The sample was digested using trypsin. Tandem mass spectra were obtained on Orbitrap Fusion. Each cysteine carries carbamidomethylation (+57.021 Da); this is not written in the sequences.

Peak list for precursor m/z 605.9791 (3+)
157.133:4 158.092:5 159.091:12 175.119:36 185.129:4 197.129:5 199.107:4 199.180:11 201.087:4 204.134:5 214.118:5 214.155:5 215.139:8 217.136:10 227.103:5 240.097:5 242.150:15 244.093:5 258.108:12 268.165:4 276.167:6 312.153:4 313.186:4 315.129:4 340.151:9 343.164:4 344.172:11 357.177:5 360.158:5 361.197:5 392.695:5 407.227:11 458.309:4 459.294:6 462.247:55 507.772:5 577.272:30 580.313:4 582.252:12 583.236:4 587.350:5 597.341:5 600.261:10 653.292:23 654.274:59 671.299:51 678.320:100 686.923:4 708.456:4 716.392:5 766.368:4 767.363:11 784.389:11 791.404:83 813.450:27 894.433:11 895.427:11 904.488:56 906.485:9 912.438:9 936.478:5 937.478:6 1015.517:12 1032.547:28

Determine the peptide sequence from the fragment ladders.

The precursor sits at m/z 605.9791 with charge 3+, so the neutral mass is 1814.915 Da.

Series: y; read from: C-terminus; start: water plus a proton (19.018):
y1 175.119: +156.101 = R
y2 361.197: +186.078 = W
y3 462.247: +101.050 = T
y4 577.272: +115.025 = D
y5 678.320: +101.048 = T
y6 791.404: +113.084 = L/I
y7 904.488: +113.084 = L/I
y8 1032.547: +128.059 = Q
MH+ exceeds the last y ion by 783.38, corresponding to an unresolved gap

b series (read from the N-terminus; start 1.007, a proton):
b2 258.108: +257.101 = a gap that fits A + W, or C(+57.02) + P, or E + Q (order open)
b3 357.177: +99.069 = V
b5 600.261: +243.084 = a gap that fits D + Q, or E + N, or G + W (order open)
b6 671.299: +71.038 = A
b7 784.389: +113.090 = L/I
b8 912.438: +128.049 = Q

Result: (257.101 Da)V(243.084 Da)ALQLLTDTWR, incomplete where a mass is shown. Read L as L or I.

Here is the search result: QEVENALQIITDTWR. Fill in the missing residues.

257.101 Da is QE, whose residues add up to 257.101.
243.084 Da is EN, whose residues add up to 243.086.
The peptide's calculated mass is 1814.916 Da.

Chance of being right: 0.99
Peaks accounted for: 157.13 (internal-AL-CO) | 158.09 (y1-NH3) | 159.09 (Imm-W) | 175.12 (y1) | 185.13 (internal-AL) | 197.13 (internal-IT-H2O) | 214.16 (internal-LQ-CO) | 215.14 (internal-IT) | 240.10 (b2-H2O) | 242.15 (internal-LQ) | 244.09 (internal-EN) | 258.11 (b2) | 313.19 (internal-ALQ) | 315.13 (internal-ENA) | 340.15 (b3-NH3) | 343.16 (internal-VEN) | 344.17 (y2-NH3) | 357.18 (b3) | 361.20 (y2) | 462.25 (y3) | 507.77 (y8-H2O^2+) | 577.27 (y4) | 582.25 (b5-H2O) | 583.24 (b5-NH3) | 600.26 (b5) | 653.29 (b6-H2O) | 654.27 (b6-NH3) | 671.30 (b6) | 678.32 (y5) | 766.37 (b7-H2O) | 767.36 (b7-NH3) | 784.39 (b7) | 791.40 (y6) | 894.43 (b8-H2O) | 904.49 (y7) | 912.44 (b8) | 1015.52 (y8-NH3) | 1032.55 (y8)
Probably mixed in: FEAEFPLGLPEELGLR, 3+, precursor 606.32. Ions: 458.31 (y4) | 587.35 (y5) | 716.39 (y6) | 813.45 (y7)